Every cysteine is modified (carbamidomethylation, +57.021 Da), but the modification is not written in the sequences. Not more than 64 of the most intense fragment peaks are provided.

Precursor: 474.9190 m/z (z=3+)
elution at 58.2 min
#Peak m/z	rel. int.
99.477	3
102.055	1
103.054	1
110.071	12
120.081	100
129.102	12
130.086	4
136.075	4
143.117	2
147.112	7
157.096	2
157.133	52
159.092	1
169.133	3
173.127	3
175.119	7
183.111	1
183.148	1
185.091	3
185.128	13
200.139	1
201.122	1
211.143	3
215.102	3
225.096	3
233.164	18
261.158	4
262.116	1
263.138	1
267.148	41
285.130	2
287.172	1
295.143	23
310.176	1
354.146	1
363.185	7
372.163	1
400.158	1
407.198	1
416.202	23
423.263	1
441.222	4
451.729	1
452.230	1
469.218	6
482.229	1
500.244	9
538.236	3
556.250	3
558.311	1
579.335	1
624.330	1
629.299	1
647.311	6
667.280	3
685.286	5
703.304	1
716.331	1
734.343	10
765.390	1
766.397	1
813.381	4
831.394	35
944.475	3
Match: ALFFIPSFHSEK (99%)
Mods: none | Monoisotopic mass: 1421.7343 Da | Mass error: +0.6 ppm | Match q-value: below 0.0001 | Protein: Heat shock protein 90 (PTTT1_LOCUS43166, A0A8J9X8K3) | Location: 358-369
Interpreted peaks: 102.055 (imm(E)); 110.071 (imm(H)); 120.081 (imm(F)); 129.102 (y1-H2O); 130.086 (y1-NH3); 147.112 (y1); 157.096 (PS-CO internal); 157.133 (a2); 183.148 (IP-CO internal); 185.091 (PS internal); 185.128 (b2); 211.143 (IP internal); 225.096 (HS internal); 233.164 (LF-CO internal); 261.158 (LF internal); 267.148 (FF-CO internal); 295.143 (FF internal); 363.185 (y3); 372.163 (SFH internal); 407.198 (y7-H2O(2+)); 416.202 (y7(2+)); 469.218 (PSFH internal); 482.229 (y4-H2O); 500.244 (y4); 556.250 (PSFHS internal); 629.299 (y5-H2O); 647.311 (y5); 685.286 (PSFHSE internal); 716.331 (y6-H2O); 734.343 (y6); 813.381 (y7-H2O); 831.394 (y7); 944.475 (y8)

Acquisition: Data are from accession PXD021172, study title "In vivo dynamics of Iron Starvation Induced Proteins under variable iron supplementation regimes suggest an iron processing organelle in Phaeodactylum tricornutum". Species sampled: Phaeodactylum tricornutum. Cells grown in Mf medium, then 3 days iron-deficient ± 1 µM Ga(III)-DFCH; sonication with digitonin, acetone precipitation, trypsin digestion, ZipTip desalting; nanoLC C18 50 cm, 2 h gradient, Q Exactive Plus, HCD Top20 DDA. The proteins were cleaved with trypsin. Acquisition was done on Q Exactive Plus.